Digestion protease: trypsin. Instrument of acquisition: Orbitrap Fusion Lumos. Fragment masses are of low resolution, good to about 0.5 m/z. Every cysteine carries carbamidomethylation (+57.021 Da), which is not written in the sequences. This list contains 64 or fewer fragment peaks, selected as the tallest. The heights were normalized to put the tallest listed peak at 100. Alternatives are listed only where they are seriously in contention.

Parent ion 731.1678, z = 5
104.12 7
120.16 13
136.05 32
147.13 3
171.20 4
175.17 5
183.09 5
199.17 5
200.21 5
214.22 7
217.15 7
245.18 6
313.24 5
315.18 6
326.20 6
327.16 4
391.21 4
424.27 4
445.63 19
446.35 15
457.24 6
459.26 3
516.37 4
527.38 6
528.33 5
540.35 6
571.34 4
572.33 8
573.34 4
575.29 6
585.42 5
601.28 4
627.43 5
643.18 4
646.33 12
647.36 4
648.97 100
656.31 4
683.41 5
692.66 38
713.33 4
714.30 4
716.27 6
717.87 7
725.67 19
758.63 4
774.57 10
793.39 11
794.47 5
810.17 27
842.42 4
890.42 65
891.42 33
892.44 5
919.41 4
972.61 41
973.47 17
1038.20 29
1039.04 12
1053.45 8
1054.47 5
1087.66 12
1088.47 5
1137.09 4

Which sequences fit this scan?
1. RGQDDAIM[Oxidation]EQHHIAPIDMVVVNLYPFAETVAR, probability 0.99

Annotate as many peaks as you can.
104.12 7 imm(M)
120.16 13 imm(F)
136.05 32 imm(Y)
147.13 3 ?
171.20 4 ?
175.17 5 y1+
183.09 5 ?
199.17 5 ?
200.21 5 ?
214.22 7 b2+
217.15 7 ?
245.18 6 ?
313.24 5 ?
315.18 6 ?
326.20 6 ?
327.16 4 ?
391.21 4 ?
424.27 4 ?
445.63 19 y8++
446.35 15 y4+
457.24 6 b4+
459.26 3 ?
516.37 4 ?
527.38 6 y9++
528.33 5 ?
540.35 6 ?
571.34 4 ?
572.33 8 b5+
573.34 4 ?
575.29 6 y5+
585.42 5 ?
601.28 4 ?
627.43 5 ?
643.18 4 b6+
646.33 12 y6+
647.36 4 y6+ iso1
648.97 100 b17+++ or b11++
656.31 4 ?
683.41 5 ?
692.66 38 b18+++
713.33 4 ?
714.30 4 ?
716.27 6 ?
717.87 7 b12++
725.67 19 b19+++
758.63 4 ?
774.57 10 b13++
793.39 11 y7+
794.47 5 y7+ iso1
810.17 27 b14++
842.42 4 ?
890.42 65 y8+
891.42 33 y8+ iso1
892.44 5 ?
919.41 4 ?
972.61 41 b17++
973.47 17 ?
1038.20 29 b18++
1039.04 12 ?
1053.45 8 y9+
1054.47 5 y9+ iso1
1087.66 12 b19++
1088.47 5 ?
1137.09 4 b20++

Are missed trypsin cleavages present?
1; cleavage was missed after R1.

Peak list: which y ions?
y1, y4, y5, y6, y7, y8 and y9.